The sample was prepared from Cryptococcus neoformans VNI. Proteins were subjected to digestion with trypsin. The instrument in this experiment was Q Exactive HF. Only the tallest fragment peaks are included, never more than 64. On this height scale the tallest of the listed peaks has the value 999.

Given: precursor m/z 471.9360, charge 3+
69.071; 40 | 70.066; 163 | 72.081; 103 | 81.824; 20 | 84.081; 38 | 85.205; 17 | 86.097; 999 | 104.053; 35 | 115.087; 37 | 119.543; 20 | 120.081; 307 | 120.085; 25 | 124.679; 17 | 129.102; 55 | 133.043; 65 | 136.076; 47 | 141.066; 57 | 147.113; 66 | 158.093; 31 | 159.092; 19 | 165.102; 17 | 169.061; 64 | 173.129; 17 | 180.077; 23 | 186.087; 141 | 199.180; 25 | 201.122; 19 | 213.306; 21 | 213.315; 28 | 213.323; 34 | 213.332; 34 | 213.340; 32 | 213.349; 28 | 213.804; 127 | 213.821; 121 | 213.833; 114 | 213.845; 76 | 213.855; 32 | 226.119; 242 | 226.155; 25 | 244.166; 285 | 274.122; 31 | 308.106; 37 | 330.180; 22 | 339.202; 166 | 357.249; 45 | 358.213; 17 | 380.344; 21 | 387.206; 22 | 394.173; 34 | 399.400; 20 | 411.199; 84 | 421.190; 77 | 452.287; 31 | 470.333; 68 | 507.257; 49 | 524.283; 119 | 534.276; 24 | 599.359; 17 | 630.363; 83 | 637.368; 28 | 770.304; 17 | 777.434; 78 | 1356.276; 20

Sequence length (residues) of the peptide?
12 residues.

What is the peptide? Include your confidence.
ANPQIIFC[+57.0215]ILPK
ID confidence: 0.99
Also possible: none

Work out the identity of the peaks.
| m/z | ion |
|---|---|
| 70.07 | imm P |
| 84.08 | imm K-NH3 |
| 86.10 | imm L/I |
| 120.08 | imm F |
| 129.10 | y1-H2O |
| 133.04 | imm C(cam) |
| 147.11 | y1 |
| 158.09 | a2 |
| 169.06 | b2-NH3 |
| 186.09 | b2 |
| 226.12 | int PQ |
| 226.16 | y2-H2O |
| 244.17 | y2 |
| 274.12 | int C[+57.0215]I |
| 308.11 | int FC[+57.0215] |
| 339.20 | int PQI |
| 357.25 | y3 |
| 387.21 | int C[+57.0215]IL |
| 394.17 | b4-NH3 |
| 411.20 | b4 |
| 421.19 | int IFC[+57.0215] |
| 452.29 | int PQII |
| 470.33 | y4 |
| 507.26 | b5-NH3 |
| 524.28 | b5 |
| 534.28 | int IIFC[+57.0215] |
| 599.36 | int PQIIF |
| 630.36 | y5 |
| 637.37 | b6 |
| 777.43 | y6 |